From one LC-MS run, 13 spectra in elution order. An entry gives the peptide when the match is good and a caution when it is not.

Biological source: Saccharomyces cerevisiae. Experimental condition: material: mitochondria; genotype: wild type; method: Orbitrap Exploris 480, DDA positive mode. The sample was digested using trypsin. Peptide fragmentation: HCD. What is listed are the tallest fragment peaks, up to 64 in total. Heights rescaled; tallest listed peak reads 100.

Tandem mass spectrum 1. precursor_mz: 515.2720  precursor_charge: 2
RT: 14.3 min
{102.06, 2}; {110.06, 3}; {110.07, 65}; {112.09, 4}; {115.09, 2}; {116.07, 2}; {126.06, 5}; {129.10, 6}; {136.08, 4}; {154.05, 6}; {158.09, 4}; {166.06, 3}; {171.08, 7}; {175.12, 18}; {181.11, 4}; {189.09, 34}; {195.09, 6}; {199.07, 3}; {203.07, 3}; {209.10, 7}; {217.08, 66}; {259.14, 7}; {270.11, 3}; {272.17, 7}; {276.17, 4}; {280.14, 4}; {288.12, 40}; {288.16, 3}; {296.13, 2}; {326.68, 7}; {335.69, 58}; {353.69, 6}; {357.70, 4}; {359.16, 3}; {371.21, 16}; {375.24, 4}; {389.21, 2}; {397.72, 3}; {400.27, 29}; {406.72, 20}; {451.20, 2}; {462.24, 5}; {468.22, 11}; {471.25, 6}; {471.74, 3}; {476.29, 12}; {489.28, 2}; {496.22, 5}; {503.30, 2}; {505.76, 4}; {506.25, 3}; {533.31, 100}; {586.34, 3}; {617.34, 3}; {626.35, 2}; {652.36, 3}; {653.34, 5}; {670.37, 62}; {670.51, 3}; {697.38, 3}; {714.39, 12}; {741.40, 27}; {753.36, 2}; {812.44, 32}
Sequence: SDLPNTVQR
Reliability: 90%
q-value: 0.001
Order not fixed by the main ion series: S1-D2, T6-Q8
Assignments: 175.12 y1, 714.39 y6, 357.70 y6²⁺, 112.09 R-NH3 immonium, 158.09 y1-NH3, 617.34 y5, 203.07 b2, 288.16 a3, 503.30 y4

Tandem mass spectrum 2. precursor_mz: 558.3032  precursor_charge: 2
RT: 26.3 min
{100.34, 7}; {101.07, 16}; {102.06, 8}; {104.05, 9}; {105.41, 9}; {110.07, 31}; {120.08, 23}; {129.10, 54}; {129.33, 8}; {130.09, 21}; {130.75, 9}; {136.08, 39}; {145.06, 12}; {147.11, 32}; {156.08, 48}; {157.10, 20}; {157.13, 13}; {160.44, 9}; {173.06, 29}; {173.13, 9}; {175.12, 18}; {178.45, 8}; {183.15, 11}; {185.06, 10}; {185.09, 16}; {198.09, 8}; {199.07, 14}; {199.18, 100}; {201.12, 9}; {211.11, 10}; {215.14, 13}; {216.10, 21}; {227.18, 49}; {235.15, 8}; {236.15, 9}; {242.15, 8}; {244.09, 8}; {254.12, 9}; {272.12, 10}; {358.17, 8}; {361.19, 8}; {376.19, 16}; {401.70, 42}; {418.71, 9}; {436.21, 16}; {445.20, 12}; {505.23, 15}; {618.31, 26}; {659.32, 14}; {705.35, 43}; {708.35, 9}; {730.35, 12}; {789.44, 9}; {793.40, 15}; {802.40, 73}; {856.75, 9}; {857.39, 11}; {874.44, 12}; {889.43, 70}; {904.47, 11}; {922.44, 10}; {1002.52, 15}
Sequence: LLSPSIENDK
Reliability: 99%
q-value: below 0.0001
Order not fixed by the main ion series: N8-D9
Assignments: 199.18 a2, 802.40 y7, 889.43 y8, 129.10 y1-H2O, 227.18 b2, 705.35 y6, 401.70 y7²⁺, 147.11 y1, 618.31 y5, 130.09 y1-NH3, 157.10 SP-CO internal, 376.19 y3, 185.09 SP internal, 436.21 y8-H2O²⁺, 505.23 y4, 1002.52 y9, 272.12 SPS internal, 201.12 LS internal, 254.12 SPS-H2O internal, 173.13 LS-CO internal, 102.06 E immonium, 358.17 y3-H2O

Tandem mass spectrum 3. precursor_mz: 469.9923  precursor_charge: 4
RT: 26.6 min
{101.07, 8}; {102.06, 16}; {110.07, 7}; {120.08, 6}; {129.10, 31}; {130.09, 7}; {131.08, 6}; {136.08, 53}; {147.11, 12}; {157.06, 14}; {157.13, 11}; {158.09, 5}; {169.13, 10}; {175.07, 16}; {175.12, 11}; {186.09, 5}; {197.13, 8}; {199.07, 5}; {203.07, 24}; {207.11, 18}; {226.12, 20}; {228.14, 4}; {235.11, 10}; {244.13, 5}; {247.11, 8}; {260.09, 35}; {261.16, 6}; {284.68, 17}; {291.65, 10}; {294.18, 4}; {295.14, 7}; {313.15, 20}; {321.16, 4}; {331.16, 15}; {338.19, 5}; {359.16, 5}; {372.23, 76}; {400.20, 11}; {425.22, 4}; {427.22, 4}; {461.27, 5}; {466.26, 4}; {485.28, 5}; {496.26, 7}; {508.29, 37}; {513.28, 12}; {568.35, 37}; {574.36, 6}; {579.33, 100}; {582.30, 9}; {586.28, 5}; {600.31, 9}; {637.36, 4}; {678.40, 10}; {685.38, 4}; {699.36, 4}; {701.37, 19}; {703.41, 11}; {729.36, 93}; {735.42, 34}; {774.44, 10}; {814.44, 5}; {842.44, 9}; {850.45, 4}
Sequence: SHTVAAQGGINAALGNMHK
Reliability: 90%
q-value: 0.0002
Order not fixed by the main ion series: S1-V4, A6-A13, G15-H18
Assignments: 129.10 y1-H2O, 147.11 y1, 101.07 Q immonium, 130.09 y1-NH3, 110.07 H immonium, 496.26 b5, 586.28 y5, 699.36 y6, 425.22 b4
Probable second peptide in the scan: RENLSEIPVPQK (3+, m/z 470.60): 372.23 y3, 400.20 b3, 513.28 b4, 568.35 y5, 600.31 b5, 729.36 b6, 842.44 b7

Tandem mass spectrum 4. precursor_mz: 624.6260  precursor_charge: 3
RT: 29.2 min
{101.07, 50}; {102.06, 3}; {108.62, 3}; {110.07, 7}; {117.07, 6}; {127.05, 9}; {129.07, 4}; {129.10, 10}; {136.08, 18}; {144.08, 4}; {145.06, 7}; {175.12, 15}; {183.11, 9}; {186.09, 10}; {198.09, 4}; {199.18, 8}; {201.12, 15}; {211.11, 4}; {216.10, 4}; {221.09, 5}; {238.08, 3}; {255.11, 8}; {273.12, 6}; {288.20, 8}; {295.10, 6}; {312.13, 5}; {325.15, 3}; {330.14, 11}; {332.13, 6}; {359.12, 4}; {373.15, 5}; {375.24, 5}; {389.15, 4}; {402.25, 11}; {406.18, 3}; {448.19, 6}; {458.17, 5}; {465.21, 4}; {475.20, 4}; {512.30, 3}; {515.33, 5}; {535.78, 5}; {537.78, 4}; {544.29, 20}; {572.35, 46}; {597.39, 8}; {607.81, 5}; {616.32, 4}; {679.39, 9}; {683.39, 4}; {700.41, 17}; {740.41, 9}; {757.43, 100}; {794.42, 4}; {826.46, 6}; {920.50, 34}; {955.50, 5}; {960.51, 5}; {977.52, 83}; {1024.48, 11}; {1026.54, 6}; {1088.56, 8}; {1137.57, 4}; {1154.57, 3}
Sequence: EVDDQMQAESNLHSLR
Reliability: 90%
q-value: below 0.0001
Order not fixed by the main ion series: E1-Q7, S10-L12
Assignments: 101.07 Q immonium, 201.12 a2, 175.12 y1, 288.20 y2, 110.07 H immonium, 1026.54 y9, 826.46 y7, 955.50 y8, 375.24 y3, 211.11 b2-H2O, 1137.57 y10-NH3, 102.06 a1, 512.30 y4

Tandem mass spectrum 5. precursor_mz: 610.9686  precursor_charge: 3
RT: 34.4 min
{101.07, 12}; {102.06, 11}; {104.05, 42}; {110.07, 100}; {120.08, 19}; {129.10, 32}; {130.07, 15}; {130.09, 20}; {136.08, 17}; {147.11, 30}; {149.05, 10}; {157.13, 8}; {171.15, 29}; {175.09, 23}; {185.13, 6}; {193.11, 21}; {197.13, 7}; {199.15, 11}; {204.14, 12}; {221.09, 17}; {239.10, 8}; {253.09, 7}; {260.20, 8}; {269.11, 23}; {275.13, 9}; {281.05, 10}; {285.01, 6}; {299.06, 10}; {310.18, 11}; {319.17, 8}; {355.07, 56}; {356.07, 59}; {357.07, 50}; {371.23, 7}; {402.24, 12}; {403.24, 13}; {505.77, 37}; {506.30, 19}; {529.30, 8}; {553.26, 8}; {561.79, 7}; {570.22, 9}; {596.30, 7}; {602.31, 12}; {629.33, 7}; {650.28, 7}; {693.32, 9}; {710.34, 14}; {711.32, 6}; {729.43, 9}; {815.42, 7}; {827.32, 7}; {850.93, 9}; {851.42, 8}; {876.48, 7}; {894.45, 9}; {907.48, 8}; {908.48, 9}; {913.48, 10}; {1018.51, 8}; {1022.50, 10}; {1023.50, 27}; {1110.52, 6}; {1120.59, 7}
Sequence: MAGSDIHEALHYPVYK
Reliability: 60%
Assignments: 110.07 H immonium, 104.05 M immonium, 129.10 y1-H2O, 147.11 y1, 175.09 a2, 130.09 y1-NH3, 506.30 y4, 136.08 Y immonium, 102.06 E immonium, 310.18 y2

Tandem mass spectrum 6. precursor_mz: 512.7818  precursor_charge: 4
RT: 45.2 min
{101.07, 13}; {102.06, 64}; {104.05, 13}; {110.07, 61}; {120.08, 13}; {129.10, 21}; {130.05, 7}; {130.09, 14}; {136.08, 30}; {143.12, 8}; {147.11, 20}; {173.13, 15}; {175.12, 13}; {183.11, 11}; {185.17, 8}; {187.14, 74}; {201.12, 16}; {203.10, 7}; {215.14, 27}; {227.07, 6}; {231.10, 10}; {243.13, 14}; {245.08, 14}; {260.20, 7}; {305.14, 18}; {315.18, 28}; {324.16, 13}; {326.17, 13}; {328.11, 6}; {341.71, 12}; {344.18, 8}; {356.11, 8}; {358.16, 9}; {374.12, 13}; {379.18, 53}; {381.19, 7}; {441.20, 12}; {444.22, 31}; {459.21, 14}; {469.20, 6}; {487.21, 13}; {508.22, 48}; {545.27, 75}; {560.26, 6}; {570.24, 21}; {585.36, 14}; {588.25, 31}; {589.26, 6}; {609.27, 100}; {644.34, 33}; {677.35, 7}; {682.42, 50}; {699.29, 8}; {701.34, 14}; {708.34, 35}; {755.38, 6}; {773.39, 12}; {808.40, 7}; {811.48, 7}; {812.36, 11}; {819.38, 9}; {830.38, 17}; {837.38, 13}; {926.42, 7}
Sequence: KDHMYLQLSHLPPEVLK
Reliability: 90%
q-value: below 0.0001
Order not fixed by the main ion series: K1-H3, M4-L11, P13-V15
Assignments: 102.06 E immonium, 110.07 H immonium, 682.42 y6, 136.08 Y immonium, 129.10 y1-H2O, 147.11 y1, 585.36 y5, 130.09 y1-NH3, 104.05 M immonium, 101.07 Q immonium, 341.71 y6²⁺, 260.20 y2, 381.19 b3

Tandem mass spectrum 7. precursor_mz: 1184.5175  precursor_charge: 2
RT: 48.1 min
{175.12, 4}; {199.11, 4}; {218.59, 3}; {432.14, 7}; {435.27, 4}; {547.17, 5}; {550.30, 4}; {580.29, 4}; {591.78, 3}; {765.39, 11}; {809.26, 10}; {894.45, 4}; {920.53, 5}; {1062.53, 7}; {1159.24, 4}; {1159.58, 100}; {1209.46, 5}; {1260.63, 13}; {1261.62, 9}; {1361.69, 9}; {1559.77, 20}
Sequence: FDDSNDDPTTTPPAESQDIFR
Reliability: 90%
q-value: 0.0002
Order not fixed by the main ion series: F1-D7, P8-T9, P13-E15, S16-Q17, I19-F20
Assignments: 1159.58 y10, 1559.77 y14, 1260.63 y11, 765.39 y6, 809.26 b7, 1361.69 y12, 1062.53 y9, 432.14 DDSN internal, 1209.46 b11, 175.12 y1, 199.11 PT internal, 435.27 y3, 580.29 y10²⁺, 550.30 y4

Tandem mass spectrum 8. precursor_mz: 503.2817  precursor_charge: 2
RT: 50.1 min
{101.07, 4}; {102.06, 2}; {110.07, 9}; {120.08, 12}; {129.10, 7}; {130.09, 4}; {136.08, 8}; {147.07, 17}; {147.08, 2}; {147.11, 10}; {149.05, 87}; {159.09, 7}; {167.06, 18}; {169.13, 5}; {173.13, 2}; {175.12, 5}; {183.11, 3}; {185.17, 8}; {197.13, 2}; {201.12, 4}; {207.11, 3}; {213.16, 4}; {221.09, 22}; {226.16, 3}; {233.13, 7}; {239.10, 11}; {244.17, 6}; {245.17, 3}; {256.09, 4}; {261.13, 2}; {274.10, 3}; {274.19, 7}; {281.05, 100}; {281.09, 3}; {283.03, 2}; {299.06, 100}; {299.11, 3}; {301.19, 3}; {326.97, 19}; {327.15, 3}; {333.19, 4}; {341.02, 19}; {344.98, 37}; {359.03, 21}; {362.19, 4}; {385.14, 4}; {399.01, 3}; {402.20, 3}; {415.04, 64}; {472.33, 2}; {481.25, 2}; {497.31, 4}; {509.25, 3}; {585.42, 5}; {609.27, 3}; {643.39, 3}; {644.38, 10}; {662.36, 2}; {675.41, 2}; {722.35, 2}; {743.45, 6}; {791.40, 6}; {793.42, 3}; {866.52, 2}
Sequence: (-17.03)-QLHFPVGPK
Reliability: 90%
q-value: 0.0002
Order not fixed by the main ion series: Q1-H3, P5-V6
Assignments: 120.08 F immonium, 147.11 y1, 644.38 y6, 110.07 H immonium, 129.10 y1-H2O, 244.17 y2, 362.19 b3, 130.09 y1-NH3, 101.07 Q immonium, 497.31 y5, 509.25 b4, 301.19 y3, 226.16 y2-H2O, 207.11 b2-H2O, 197.13 a2

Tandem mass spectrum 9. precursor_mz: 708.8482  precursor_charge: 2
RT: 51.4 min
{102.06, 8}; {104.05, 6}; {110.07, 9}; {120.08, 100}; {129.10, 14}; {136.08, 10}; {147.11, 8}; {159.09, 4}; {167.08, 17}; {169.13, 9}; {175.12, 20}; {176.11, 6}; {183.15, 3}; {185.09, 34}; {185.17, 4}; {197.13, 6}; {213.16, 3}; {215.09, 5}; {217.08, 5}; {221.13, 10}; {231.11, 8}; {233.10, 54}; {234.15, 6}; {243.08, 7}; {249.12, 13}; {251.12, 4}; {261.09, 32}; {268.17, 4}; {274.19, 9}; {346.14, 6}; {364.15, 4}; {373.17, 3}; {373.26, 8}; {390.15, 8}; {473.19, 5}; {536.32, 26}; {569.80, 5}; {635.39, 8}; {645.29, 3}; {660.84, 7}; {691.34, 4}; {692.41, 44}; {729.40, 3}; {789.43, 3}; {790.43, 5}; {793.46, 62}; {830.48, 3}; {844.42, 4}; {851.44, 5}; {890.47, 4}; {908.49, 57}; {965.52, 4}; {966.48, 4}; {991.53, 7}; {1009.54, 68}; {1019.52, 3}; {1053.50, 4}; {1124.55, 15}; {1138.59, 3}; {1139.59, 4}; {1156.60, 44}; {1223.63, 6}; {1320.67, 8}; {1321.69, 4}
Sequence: EMFTDTGVYVVR
Reliability: 99%
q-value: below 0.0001
Order not fixed by the main ion series: E1-M2
Assignments: 120.08 F immonium, 1009.54 y9, 793.46 y7, 908.49 y8, 233.10 a2, 692.41 y6, 1156.60 y10, 261.09 b2, 536.32 y4, 175.12 y1, 249.12 FT internal, 221.13 FT-CO internal, 136.08 Y immonium, 274.19 y2, 373.26 y3, 635.39 y5, 390.15 b3-H2O, 231.11 FT-H2O internal, 102.06 a1, 991.53 y9-H2O, 243.08 b2-H2O, 346.14 FTD-H2O internal, 104.05 M immonium, 217.08 TD internal, 569.80 y10-H2O²⁺, 364.15 FTD internal, 1139.59 y10-NH3, 890.47 y8-H2O, 1138.59 y10-H2O, 373.17 DTGV internal

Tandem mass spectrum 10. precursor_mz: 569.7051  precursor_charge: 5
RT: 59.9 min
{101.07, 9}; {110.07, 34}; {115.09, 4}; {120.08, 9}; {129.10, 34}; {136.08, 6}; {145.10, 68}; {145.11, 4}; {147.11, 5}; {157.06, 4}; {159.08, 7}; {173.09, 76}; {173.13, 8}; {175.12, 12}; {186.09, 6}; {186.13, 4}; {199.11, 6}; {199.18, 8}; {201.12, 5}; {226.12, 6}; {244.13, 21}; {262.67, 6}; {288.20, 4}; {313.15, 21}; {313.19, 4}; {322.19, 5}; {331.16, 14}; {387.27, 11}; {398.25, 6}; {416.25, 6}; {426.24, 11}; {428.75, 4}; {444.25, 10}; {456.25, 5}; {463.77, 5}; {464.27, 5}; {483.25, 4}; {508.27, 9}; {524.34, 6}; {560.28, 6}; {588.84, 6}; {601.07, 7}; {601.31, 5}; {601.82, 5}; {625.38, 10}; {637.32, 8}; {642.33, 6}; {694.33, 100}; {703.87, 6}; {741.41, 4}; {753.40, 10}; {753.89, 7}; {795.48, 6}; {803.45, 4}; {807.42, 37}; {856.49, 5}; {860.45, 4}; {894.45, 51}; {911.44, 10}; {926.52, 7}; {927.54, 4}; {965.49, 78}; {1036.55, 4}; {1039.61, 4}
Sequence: SDKLPTYHLANVVDDHLMGITHVIR
Reliability: 99%
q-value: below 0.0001
Order not fixed by the main ion series: S1-K3, P5-T6, Y7-V12, G19-I20
Assignments: 894.45 b16-H2O²⁺, 110.07 H immonium, 313.15 b3-H2O, 331.16 b3, 175.12 y1, 387.27 y3, 426.24 b4-H2O, 444.25 b4, 753.40 y13²⁺, 625.38 y5, 926.52 y8, 262.67 y4²⁺, 416.25 a4, 642.33 b6, 136.08 Y immonium, 398.25 y7²⁺, 795.48 y7, 588.84 y10²⁺, 524.34 y4, 703.87 y12²⁺, 464.27 y8²⁺ isotope, 322.19 HLA internal, 463.77 y8²⁺, 313.19 y5²⁺, 288.20 y2, 1039.61 y9

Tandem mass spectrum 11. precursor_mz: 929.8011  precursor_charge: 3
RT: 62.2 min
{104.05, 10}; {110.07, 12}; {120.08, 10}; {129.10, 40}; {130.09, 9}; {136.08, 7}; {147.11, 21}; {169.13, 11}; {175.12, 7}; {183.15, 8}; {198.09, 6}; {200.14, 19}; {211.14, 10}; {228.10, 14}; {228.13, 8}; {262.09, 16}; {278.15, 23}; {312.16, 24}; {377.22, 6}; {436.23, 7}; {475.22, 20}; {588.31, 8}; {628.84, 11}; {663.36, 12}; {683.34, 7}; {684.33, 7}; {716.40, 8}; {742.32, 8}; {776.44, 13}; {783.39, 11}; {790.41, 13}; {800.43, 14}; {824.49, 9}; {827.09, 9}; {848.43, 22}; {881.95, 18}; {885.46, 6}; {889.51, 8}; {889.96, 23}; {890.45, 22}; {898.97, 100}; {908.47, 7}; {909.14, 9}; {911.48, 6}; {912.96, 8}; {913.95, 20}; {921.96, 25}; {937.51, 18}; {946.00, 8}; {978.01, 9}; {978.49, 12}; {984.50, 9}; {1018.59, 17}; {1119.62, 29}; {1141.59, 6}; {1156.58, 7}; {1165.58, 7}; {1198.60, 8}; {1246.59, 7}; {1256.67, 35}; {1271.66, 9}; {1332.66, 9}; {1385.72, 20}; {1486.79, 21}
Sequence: GSTPVDYLKPIIADADM(+15.99)GHGGPTTVMK
Reliability: 90%
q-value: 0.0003
Order not fixed by the main ion series: G1-T3, P4-K9, P10-M17, G18-H19, G20-T24
Assignments: 129.10 y1-H2O, 921.96 b18-H2O²⁺, 312.16 PVD internal, 278.15 y2, 147.11 y1, 913.95 y18²⁺, 475.22 PVDY internal, 881.95 y18-CH4SO²⁺, 228.10 b3-H2O, 790.41 y8, 110.07 H immonium, 104.05 M immonium, 1271.66 y24²⁺, 984.50 y10, 130.09 y1-NH3, 716.40 PVDYLK internal, 588.31 PVDYL internal, 908.47 p-CH4SO³⁺, 136.08 Y immonium, 377.22 y3

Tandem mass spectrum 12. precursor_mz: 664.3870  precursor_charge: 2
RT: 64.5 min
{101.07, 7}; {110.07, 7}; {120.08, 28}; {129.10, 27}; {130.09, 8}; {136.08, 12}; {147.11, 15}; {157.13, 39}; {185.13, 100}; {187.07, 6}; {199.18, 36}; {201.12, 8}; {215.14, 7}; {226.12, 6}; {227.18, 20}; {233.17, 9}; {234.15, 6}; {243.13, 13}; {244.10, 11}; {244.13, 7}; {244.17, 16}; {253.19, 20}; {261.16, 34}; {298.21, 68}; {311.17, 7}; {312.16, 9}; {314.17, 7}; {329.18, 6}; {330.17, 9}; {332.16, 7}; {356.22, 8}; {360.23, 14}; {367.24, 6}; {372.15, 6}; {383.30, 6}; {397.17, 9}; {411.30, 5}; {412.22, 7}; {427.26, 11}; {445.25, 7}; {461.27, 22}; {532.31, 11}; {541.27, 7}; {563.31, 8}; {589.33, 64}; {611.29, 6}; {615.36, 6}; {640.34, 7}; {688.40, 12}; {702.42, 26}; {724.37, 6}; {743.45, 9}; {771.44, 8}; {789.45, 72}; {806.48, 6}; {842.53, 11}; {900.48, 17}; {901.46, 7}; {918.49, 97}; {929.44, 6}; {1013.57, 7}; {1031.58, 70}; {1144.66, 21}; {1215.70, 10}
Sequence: QDLGLLPAYIPK
Reliability: 90%
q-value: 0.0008
Order not fixed by the main ion series: Q1-D2, L3-L6, P7-I10
Assignments: 129.10 y1-H2O, 244.17 y2, 147.11 y1, 136.08 Y immonium, 688.40 y6, 244.10 b2, 397.17 b4-NH3, 130.09 y1-NH3, 101.07 a1, 329.18 a3
Probable second peptide in the scan: LALLESLGATVNK (2+, m/z 664.90): 185.13 b2, 261.16 y2, 298.21 b3, 461.27 y4, 532.31 y5, 589.33 y6, 702.42 y7, 789.45 y8, 918.49 y9, 1031.58 y10, 1144.66 y11, 1215.70 y12

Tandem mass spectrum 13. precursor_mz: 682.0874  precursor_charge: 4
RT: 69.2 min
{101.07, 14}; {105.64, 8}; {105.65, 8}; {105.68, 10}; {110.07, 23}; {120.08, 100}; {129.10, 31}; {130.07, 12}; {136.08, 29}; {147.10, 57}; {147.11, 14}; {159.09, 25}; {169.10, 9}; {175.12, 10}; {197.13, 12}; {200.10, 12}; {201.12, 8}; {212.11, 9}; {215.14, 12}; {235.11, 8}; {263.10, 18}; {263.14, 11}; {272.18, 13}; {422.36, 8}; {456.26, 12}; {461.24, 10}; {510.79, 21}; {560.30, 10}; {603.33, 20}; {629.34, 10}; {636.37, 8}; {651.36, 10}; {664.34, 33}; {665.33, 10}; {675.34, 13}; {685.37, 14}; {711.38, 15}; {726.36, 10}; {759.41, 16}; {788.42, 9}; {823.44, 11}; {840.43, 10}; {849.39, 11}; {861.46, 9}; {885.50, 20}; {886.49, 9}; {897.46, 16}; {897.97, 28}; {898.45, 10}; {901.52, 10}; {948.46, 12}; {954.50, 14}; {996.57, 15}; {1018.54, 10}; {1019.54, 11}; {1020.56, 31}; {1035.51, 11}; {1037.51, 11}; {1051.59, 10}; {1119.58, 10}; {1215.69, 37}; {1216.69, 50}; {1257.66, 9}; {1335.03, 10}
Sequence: FDNQQWINYFLHTGHLHIEGQK
Reliability: 90%
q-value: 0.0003
Order not fixed by the main ion series: F1-D2, N3-I7, Y9-F10, L11-H12, G14-L16, H17-I18, E19-Q21
Assignments: 120.08 F immonium, 129.10 y1-H2O, 136.08 Y immonium, 897.97 y15²⁺ isotope, 159.09 W immonium, 110.07 H immonium, 263.10 b2, 897.46 y15²⁺, 711.38 y6, 685.37 y12²⁺, 101.07 Q immonium, 147.11 y1, 1019.54 y9 isotope, 840.43 y14²⁺, 461.24 y4, 1119.58 y10, 1018.54 y9, 560.30 y10²⁺, 235.11 a2